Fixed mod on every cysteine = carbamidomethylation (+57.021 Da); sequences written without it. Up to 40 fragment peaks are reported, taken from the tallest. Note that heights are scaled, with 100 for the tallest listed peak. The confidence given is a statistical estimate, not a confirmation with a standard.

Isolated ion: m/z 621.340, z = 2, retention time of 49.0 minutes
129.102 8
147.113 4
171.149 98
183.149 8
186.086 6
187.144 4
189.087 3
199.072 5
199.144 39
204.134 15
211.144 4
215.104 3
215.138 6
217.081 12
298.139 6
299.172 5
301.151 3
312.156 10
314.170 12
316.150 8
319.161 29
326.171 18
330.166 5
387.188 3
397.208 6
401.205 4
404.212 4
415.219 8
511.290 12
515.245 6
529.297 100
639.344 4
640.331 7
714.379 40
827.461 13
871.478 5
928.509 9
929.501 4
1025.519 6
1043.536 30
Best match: VVN[+0.9840]TLGQPIDGK
Chance of being right: 0.99
Lower-ranked matches: -
Mods: deamidation on N3 | Calculated monoisotopic mass: 1240.6663 Da | Protein: ATP synthase subunit alpha (atpA, Q1LHK8) | Protein's organism: Cupriavidus metallidurans | Residues the ladder does not order: G6-Q7, P8-I9
What each peak is:
129.102 8 y1-H2O
147.113 4 y1
171.149 98 a2
183.149 8 internal PI-CO
186.086 6 internal GQ
187.144 4 internal TL-CO
189.087 3 internal N[+0.9840]T-CO
199.072 5 internal N[+0.9840]T-H2O
199.144 39 b2
204.134 15 y2
211.144 4 internal PI
215.104 3 internal VN[+0.9840]
215.138 6 internal TL
217.081 12 internal N[+0.9840]T
298.139 6 internal VN[+0.9840]T-H2O
299.172 5 internal LGQ
301.151 3 y3-H2O
312.156 10 internal N[+0.9840]TL-H2O
314.170 12 b3
316.150 8 internal VN[+0.9840]T
319.161 29 y3
326.171 18 internal PID
330.166 5 internal N[+0.9840]TL
387.188 3 internal N[+0.9840]TLG
397.208 6 b4-H2O
401.205 4 unassigned
404.212 4 unassigned
415.219 8 b4
511.290 12 y5-H2O
515.245 6 unassigned
529.297 100 y5
639.344 4 y6-H2O
640.331 7 y6-NH3
714.379 40 y7
827.461 13 y8
871.478 5 unassigned
928.509 9 y9
929.501 4 unassigned
1025.519 6 y10-H2O
1043.536 30 y10

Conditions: Sample source (organism): Cupriavidus metallidurans CH34. Sample details: medium: Tris-buffered mineral salt medium with sodium gluconate. The proteins underwent trypsin digestion. Fragmentation: HCD; instrument: Orbitrap Exploris 480.